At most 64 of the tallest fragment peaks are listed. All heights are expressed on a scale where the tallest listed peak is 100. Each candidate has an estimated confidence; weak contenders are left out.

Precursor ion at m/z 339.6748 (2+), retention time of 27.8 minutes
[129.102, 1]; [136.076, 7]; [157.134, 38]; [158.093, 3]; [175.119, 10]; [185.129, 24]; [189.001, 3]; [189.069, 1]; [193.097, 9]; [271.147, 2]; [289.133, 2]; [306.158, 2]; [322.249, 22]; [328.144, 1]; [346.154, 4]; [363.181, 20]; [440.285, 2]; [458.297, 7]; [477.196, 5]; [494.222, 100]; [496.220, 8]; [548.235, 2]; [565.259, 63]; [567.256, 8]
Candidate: IAMGMR
Probability: 0.99
Modified residues: none; Monoisotopic mass: 677.3353 Da; Mass error: -0.4 ppm; Share of listed intensity explained: 79%; Cleavages seen: 5 of 5
Ion assignments:
157.134,a2
158.093,y1-17
175.119,y1
185.129,b2
189.069,internal MG
289.133,y2-17
306.158,y2
346.154,y3-17
363.181,y3
477.196,y4-17
494.222,y4
548.235,y5-17
565.259,y5

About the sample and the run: In terms of species, the sample is from Homo sapiens. Protease: trypsin. Fragmentation | HCD.